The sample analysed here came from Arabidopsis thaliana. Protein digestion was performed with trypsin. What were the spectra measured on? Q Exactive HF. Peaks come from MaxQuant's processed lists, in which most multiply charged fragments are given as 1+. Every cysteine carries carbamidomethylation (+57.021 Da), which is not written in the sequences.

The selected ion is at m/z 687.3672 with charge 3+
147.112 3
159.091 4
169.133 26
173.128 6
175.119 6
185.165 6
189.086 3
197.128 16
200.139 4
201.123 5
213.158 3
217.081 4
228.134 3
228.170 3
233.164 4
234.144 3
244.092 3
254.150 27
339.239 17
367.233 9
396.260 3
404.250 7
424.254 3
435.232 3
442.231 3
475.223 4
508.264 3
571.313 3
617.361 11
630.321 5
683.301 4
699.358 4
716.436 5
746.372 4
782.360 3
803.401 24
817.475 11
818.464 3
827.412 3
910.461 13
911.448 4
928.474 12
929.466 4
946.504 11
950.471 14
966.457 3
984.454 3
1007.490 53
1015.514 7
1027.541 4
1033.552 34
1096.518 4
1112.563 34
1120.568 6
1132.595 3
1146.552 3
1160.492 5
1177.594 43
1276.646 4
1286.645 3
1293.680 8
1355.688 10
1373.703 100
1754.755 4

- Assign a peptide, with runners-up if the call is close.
  VKEGGLDQTVSETVNVVASK [high]

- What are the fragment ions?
  y1 at 147.112 | b2 at 228.170 | y2 at 234.144 | y4 at 404.250 | y6 at 617.361 | b7 at 699.358 | y7 at 716.436 | y8 at 817.475 | b9-H2O at 910.461 | b9-NH3 at 911.448 | b9 at 928.474 | b10 at 1027.541 | y10 at 1033.552

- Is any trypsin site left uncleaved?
  Yes, 1: after K2.